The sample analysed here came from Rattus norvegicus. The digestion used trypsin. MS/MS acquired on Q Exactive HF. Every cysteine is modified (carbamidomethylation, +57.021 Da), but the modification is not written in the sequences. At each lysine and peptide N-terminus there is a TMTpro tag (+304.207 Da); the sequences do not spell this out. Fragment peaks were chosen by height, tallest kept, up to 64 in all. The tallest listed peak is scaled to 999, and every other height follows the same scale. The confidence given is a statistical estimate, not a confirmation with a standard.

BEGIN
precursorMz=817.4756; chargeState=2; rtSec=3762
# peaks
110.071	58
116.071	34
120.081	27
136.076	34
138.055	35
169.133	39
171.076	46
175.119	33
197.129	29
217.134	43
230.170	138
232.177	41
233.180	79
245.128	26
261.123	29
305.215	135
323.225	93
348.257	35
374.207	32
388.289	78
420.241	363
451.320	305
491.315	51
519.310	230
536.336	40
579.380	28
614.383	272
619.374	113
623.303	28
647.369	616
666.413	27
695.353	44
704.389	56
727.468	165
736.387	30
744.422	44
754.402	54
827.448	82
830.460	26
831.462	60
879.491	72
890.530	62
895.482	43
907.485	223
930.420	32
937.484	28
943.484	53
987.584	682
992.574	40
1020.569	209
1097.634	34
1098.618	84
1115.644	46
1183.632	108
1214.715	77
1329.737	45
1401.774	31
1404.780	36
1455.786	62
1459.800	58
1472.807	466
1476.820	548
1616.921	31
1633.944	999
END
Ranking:
  DVQPYLYK (high)
Modifications: only the fixed ones; Formula: C65[13C]14H122N12[15N]4O20; Theoretical neutral mass: 1632.9372 Da; Share of listed intensity explained: 64%; Backbone bonds with an ion: 7 of 7; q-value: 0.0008; Protein: Autophagy-related protein 101 (Atg101, Q6AY69); Taxon: Rattus norvegicus
Annotation:
y1	451.32
y2	614.38
y3	727.47
y4	890.53
y5	987.58
y6	1115.64
y7	1214.72
b1	420.24
b2	519.31
b3	647.37
b4	744.42
b5	907.49
b6	1020.57
b7	1183.63
y6-17	1098.62
a2	491.32
a3	619.37
a5	879.49
a6	992.57
prec	1633.94
internal PY	261.12
internal PYL	374.21
Y immonium	136.08
tag ion	305.22